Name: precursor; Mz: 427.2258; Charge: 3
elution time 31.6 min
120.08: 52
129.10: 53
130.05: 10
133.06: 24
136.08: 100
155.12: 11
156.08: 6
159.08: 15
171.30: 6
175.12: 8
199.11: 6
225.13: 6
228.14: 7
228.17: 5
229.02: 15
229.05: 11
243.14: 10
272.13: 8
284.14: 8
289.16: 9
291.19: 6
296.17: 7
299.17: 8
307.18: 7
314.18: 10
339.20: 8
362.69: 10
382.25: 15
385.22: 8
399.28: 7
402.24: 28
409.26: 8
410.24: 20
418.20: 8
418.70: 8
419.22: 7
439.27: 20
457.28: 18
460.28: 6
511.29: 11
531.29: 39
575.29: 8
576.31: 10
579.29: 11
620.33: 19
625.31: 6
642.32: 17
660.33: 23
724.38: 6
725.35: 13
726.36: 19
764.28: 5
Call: KNITYEELRN, probability 0.99
Molecular formula: C55H90N16O19
Theoretical neutral mass: 1278.6568 Da
Mass error: -1.0 ppm
Explained intensity: 44%
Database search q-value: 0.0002
Observed mass: 1278.656 Da
Ions assigned: y1 (133.06), Imm-Y (136.08), b2-H2O (225.13), b2 (243.14), y2-NH3 (272.13), y2 (289.16), b3-NH3 (339.20), y3-NH3 (385.22), y3 (402.24), b4-H2O (439.27), b4 (457.28), y4 (531.29), b5 (620.33), y5-H2O (642.32), y5 (660.33)

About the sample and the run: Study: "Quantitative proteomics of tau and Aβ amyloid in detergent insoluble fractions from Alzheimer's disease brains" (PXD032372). The biological material was derived from Homo sapiens. Experimental condition: material: frontal cortex; clinical group: Alzheimer's disease. Protein cleavage by Lys-N. For these measurements the instrument was Orbitrap Eclipse and fragmentation was done by HCD.